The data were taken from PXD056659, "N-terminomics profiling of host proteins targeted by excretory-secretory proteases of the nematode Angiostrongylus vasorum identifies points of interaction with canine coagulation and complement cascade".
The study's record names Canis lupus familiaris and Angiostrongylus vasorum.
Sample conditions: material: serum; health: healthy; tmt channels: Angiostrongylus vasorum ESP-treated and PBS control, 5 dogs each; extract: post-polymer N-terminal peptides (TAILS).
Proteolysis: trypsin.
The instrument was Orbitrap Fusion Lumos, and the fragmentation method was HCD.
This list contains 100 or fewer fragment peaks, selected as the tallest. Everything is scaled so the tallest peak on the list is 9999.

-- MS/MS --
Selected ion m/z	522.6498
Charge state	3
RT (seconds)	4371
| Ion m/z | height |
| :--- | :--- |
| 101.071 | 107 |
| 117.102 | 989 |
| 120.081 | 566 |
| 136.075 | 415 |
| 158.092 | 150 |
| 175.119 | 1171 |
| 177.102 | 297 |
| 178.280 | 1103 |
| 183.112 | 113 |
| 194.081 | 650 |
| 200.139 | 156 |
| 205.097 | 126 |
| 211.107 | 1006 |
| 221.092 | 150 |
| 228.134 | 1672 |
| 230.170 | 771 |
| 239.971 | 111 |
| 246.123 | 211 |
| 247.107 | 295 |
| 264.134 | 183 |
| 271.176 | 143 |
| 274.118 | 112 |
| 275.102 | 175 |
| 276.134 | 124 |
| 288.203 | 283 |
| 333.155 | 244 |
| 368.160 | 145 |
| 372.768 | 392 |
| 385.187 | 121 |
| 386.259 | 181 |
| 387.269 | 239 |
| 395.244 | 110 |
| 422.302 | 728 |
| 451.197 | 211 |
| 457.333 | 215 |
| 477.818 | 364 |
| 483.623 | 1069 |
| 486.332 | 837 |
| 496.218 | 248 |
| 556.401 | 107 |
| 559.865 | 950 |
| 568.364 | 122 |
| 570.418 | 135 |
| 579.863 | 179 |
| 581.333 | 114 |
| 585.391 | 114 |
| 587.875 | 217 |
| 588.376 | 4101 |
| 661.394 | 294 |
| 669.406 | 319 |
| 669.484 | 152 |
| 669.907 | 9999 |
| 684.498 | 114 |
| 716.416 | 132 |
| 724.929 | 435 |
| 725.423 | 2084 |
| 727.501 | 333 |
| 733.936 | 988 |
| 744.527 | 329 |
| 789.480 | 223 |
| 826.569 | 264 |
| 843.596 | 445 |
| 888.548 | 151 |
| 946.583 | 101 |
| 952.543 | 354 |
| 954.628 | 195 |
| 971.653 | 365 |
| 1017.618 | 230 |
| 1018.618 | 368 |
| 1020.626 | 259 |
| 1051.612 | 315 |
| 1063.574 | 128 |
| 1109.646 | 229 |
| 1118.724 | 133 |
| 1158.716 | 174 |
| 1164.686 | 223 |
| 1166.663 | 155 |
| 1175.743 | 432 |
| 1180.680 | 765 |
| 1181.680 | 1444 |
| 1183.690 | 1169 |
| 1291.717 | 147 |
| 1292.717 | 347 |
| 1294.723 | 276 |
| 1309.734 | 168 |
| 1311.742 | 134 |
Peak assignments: y1 +R 175.119, y2 +L 288.203, y3 +V 387.269, y4 +K(tmt) 744.527, y4^2 372.768, y5 +V 843.596, y5^2 422.302, y6 +Q 971.653, y6^2 486.332, y7 +F 1118.724, y7^2 559.865, y8 +G 1175.743, y8^2 588.376, y9^2 +Y 669.907, y10^2 +Q 733.936, b2 +VQ 228.134, y1-NH3 158.092, y2-NH3 271.176, y4-NH3 727.501, y5-NH3 826.569, y6-NH3 954.628, y6-NH3^2 477.818, y8-NH3 1158.716, y8-NH3^2 579.863, y9-NH3^2 661.394, y10-NH3^2 725.423, b2-NH3 211.107, b8-H2O^2 581.333, a2 200.139, GF-CO internal 177.102, GF internal 205.097, YG internal 221.092, FQ internal 276.134, GFQ internal 333.155, YGF internal 368.160, VK(tmt) internal 457.333, QYGF internal 496.218, VK(tmt)V internal 556.401, K(tmt)VL internal 570.418, QVK(tmt) internal 585.391, VK(tmt)VL internal 669.484, immonium Q 101.071, immonium F 120.081, immonium Y 136.075, whole tag 230.170
Call: VQYGFQVK(tmt)VLR, probability 99%
PTMs: a TMT 6/10/11-plex tag on K8 | Formula: C71[13C]4H121N18[15N]O17 | Matched intensity: 70%